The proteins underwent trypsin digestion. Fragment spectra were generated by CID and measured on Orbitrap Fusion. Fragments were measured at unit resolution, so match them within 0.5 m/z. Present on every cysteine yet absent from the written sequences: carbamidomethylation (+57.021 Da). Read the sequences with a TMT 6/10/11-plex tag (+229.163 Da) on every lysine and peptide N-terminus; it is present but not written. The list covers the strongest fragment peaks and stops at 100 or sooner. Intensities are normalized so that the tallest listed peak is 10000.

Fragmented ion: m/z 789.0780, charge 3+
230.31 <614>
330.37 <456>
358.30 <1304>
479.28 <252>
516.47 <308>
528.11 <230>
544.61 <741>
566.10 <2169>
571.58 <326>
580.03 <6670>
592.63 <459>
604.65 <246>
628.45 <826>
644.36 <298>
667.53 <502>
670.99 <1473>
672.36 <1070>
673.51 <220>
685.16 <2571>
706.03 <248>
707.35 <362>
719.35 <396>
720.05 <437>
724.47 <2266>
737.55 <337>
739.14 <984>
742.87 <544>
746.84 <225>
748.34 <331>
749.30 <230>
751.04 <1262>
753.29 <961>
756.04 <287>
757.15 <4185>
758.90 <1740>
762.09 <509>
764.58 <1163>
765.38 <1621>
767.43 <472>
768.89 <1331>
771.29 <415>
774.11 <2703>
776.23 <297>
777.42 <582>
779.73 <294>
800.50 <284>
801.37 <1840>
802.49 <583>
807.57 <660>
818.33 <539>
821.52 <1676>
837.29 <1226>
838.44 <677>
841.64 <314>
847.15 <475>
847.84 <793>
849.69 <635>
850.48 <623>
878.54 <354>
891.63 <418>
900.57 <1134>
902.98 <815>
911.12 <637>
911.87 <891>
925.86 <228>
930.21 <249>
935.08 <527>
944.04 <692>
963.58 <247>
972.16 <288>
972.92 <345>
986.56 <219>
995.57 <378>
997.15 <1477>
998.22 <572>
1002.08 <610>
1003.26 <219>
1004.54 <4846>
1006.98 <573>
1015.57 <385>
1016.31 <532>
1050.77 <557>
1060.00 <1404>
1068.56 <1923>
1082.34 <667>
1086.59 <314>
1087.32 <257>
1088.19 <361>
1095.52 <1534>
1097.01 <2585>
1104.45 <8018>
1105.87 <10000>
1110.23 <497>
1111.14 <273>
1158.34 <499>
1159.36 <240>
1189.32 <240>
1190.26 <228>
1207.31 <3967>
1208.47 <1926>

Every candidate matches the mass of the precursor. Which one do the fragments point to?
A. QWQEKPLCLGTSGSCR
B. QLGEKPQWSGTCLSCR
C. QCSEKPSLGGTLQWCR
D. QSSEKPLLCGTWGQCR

Pick A, QWQEKPLCLGTSGSCR.

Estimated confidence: confident, 99%
Peak labels: b5++ (580.03) | y15++ (1004.54) | y11 (1207.31) | b7++ (685.16) | y5 (566.10) | y11 13C (1208.47) | b4 (801.37) | b9++ (821.52) | b8++ (765.38) | y9 (997.15) | b1 (358.30) | y8 (837.29) | b11++ (900.57) | b3 (672.36) | y14++ (911.87) | b6++ (628.45) | y8 13C (838.44) | b4 13C (802.49) | y9 13C (998.22) | a3 (644.36) | b3 13C (673.51)